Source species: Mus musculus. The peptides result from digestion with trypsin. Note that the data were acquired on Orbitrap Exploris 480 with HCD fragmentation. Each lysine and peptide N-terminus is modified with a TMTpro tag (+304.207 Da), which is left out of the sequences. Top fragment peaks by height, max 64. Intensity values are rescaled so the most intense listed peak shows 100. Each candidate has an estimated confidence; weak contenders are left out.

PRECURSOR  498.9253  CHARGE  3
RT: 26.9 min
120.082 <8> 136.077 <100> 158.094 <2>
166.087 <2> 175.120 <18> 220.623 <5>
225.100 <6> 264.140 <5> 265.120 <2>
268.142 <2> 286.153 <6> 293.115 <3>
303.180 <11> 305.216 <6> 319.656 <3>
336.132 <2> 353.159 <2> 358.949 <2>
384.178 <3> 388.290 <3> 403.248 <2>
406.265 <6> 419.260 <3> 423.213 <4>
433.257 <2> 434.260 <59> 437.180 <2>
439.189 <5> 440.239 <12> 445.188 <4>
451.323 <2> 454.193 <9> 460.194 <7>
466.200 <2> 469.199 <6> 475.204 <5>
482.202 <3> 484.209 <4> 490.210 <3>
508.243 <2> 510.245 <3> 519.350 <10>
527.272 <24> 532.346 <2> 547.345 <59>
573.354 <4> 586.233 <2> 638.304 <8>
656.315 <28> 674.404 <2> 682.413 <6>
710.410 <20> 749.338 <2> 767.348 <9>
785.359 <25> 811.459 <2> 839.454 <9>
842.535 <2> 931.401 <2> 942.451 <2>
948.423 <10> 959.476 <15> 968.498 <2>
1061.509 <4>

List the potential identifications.
ELYEESHQR
ID confidence: secure
Not ruled out: none close

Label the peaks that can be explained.
136.08 (imm. Y), 158.09 (y1-NH3), 175.12 (y1), 220.62 (y3++), 225.10 (internal SH), 264.14 (y4++), 265.12 (internal YE-CO), 286.15 (y2-NH3), 293.12 (internal YE), 303.18 (y2), 305.22 (cleaved tag), 319.66 (y5-H2O++), 353.16 (internal SHQ), 384.18 (y6-H2O++), 406.27 (a1), 423.21 (y3-NH3), 434.26 (b1), 440.24 (y3), 466.20 (y7-NH3++), 482.20 (internal ESHQ), 510.25 (y4-NH3), 519.35 (a2), 527.27 (y4), 547.35 (b2), 638.30 (y5-H2O), 656.32 (y5), 682.41 (a3), 710.41 (b3), 767.35 (y6-H2O), 785.36 (y6), 811.46 (a4), 839.45 (b4), 931.40 (y7-NH3), 948.42 (y7), 968.50 (b5), 1061.51 (y8)

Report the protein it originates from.
E3 ubiquitin-protein ligase TTC3 (Ttc3, O88196), residues 1612 to 1620.

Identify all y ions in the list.
y1, y2, y3, y4, y5, y6, y7 and y8.

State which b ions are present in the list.
b1, b2, b3, b4 and b5.

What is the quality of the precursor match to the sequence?
Taking 498.9218 as the calculated m/z, the error equals +7.1 ppm.